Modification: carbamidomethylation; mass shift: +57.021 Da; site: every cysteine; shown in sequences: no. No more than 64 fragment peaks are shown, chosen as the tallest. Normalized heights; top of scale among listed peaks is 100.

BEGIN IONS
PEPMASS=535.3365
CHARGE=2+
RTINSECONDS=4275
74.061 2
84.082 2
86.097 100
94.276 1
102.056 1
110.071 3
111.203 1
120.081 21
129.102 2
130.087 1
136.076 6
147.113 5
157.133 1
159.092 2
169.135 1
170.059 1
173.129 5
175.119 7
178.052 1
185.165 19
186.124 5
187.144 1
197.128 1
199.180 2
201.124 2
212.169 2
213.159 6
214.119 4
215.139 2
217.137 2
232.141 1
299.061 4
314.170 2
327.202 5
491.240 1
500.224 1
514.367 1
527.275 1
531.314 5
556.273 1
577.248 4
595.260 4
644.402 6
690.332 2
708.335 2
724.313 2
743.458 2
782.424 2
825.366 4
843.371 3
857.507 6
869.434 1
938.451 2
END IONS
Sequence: LVNVIAELAK - secure, 98%
Mods: none
Molecular formula: C49H88N12O14
Calculated mass: 1068.6543 Da
Matched intensity: 64%
Cleavages seen: 5 of 9
Observed mass: 1068.658 Da
Stretches of unproven order: L1-V2, A6-A9
Annotated peaks: 147.113 is y1 | 531.314 is y5 | 644.402 is y6 | 743.458 is y7 | 857.507 is y8 | 213.159 is b2 | 327.202 is b3 | 129.102 is y1-H2O | 130.087 is y1-NH3 | 201.124 is y2-NH3 | 185.165 is a2 | 186.124 is internal VN-CO | 214.119 is internal VN | 314.170 is internal IAE | 84.082 is immonium K-NH3 | 86.097 is immonium L/I | 102.056 is immonium E

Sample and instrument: The protease here was trypsin. Acquisition was done on Q Exactive HF.